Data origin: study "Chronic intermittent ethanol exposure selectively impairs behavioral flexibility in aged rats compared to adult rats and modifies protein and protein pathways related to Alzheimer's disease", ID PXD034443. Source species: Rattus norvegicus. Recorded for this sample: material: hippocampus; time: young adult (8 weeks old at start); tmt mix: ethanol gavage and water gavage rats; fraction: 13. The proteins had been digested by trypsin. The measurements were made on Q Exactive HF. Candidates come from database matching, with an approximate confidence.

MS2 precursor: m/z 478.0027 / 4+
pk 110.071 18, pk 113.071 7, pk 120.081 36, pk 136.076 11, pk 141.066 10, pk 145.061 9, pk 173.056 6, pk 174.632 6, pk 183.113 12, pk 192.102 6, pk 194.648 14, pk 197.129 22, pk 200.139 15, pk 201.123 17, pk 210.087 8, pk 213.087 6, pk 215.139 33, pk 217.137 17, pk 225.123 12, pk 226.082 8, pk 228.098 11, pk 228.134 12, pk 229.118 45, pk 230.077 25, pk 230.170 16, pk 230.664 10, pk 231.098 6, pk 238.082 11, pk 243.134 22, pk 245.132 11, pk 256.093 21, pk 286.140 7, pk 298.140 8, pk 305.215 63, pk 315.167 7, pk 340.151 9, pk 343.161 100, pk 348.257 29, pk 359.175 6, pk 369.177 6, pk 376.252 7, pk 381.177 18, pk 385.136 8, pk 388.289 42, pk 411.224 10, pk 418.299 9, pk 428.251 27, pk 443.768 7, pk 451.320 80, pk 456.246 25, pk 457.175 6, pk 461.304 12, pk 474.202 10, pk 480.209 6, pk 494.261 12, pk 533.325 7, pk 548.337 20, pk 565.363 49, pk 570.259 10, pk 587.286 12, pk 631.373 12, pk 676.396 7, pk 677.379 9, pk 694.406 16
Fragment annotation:
a2: 201.12
b2: 229.12
internal LDG: 286.14
intact tag: 305.22
a3: 315.17
b3: 343.16
internal NLM: 359.18
a4: 428.25
y1: 451.32
b4: 456.25
internal DNLM: 474.20
y2-NH3: 548.34
y2: 565.36
b5-NH3: 570.26
b5: 587.29
y3-H2O: 676.40
y3-NH3: 677.38
y3: 694.41
Candidate: LDNLMLELDGTENK[TMTpro]
Probability correct: 0.99
Other possibilities: nothing close
Modified residues: a TMTpro tag on K14; Formula: C75[13C]7H138N18[15N]2O29S; Calculated mass: 1907.9835 Da; Share of listed intensity explained: 46%; Bonds covered: 7 of 13; Organism: Rattus norvegicus; Precursor neutral mass: 1907.982 Da; Order not fixed by the main ion series: L1-D2, L6-T11